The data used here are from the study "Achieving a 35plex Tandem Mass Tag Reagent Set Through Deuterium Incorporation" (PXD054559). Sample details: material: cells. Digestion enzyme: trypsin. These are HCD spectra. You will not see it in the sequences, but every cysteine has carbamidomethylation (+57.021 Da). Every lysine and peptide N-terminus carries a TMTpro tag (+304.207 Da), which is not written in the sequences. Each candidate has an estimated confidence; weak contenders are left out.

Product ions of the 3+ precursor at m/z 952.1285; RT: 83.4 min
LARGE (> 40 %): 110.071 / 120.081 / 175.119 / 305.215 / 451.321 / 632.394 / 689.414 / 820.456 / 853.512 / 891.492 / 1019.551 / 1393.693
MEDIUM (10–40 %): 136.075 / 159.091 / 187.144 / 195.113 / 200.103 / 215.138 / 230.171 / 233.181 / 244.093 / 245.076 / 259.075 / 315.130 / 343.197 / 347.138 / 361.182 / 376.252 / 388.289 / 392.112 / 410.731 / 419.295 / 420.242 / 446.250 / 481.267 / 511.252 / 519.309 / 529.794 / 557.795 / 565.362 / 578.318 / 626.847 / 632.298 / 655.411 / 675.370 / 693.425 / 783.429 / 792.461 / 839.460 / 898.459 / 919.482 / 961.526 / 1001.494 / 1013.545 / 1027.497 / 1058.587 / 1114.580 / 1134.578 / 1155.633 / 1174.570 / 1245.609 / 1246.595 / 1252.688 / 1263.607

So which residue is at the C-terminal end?
Lysine, i.e. K.

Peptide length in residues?
Residue count: 19.

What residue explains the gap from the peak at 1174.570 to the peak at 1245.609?
Peak-to-peak difference 71.039; matches alanine (A), residue mass 71.037.

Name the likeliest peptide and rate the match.
DVLGMAQDEM[+15.9949]AQAFEDW[+31.9898]NK
Reliability: 0.90

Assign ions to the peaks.
imm. F 120.081; imm. W 159.091; internal AQ 200.103; internal QD 244.093; internal DE 245.076; tag ion 305.215; internal AQD 315.130; internal M[+15.9949]AQ 347.138; internal DEM[+15.9949] 392.112; b1+ 420.242; y1+ 451.321; b2+ 519.309; y2+ 565.362; b3+ 632.394; b4+ 689.414; y3+ 783.429; a5+ 792.461; b5+ 820.456; b6+ 891.492; y4+ 898.459; b7+ 1019.551; y5+ 1027.497; b8+ 1134.578; y6+ 1174.570; y7+ 1245.609; b9-NH3+ 1246.595

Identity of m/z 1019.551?
It is b7+ at m/z 1019.551: the first 7 residues (DVLGMAQ), charge 1+.

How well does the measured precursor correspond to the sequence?
theoretical_mz=952.1222; error=+6.7 ppm.

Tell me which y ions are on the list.
y1, y2, y3, y4, y5, y6 and y7.